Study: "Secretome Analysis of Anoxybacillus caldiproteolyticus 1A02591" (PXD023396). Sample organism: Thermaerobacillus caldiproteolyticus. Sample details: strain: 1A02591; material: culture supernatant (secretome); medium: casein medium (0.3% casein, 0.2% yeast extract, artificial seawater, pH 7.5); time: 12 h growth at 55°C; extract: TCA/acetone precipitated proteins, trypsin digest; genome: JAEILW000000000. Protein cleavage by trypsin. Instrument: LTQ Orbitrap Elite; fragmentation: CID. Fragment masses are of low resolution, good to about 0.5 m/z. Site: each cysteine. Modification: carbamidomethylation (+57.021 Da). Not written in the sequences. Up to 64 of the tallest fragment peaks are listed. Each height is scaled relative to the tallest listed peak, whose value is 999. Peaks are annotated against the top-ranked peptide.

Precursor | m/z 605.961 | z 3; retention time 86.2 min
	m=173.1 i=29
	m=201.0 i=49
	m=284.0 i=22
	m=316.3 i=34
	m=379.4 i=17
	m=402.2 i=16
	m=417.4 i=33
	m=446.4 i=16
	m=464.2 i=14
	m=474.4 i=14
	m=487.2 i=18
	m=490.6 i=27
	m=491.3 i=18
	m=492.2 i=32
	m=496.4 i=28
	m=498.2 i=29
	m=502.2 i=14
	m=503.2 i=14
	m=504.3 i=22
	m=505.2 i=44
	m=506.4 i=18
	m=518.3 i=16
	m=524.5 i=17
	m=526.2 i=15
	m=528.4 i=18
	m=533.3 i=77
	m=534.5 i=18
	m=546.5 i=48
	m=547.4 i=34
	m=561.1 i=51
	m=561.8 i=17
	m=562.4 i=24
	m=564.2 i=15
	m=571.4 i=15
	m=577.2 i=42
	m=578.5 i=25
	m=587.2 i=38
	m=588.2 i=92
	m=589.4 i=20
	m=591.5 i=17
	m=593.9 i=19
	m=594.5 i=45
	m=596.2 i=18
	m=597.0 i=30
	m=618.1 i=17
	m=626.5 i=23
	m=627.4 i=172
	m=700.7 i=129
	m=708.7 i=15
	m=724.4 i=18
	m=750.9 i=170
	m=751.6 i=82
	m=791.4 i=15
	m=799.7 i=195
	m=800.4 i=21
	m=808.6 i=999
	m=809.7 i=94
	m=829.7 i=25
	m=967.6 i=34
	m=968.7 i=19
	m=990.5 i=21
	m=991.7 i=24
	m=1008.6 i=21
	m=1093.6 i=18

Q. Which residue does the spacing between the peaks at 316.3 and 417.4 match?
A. Between the peaks lies a gap of 101.1, matching threonine (T), for which the residue mass is 101.0.

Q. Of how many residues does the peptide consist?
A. It contains 15 residues.

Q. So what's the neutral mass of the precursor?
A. 1814.861 Da, which is the difference m/z − 1.00728 multiplied by 3.

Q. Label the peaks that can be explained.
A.
y11++ 700.7
y12++ 750.9
y13++ 808.6
b3 316.3
b4 417.4
b9++ 505.2
y13-H2O++ 799.7
b9-H2O++ 496.4

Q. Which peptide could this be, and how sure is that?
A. SLDTFCPMGPWIVHR [99%]

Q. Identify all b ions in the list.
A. b3, b4 and b9.

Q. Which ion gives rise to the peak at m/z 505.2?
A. You are looking at b9++ at m/z 505.2, which corresponds to the first 9 residues (SLDTFCPMG), charge 2+.

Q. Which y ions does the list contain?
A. y11, y12 and y13.

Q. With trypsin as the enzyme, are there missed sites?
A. No, none.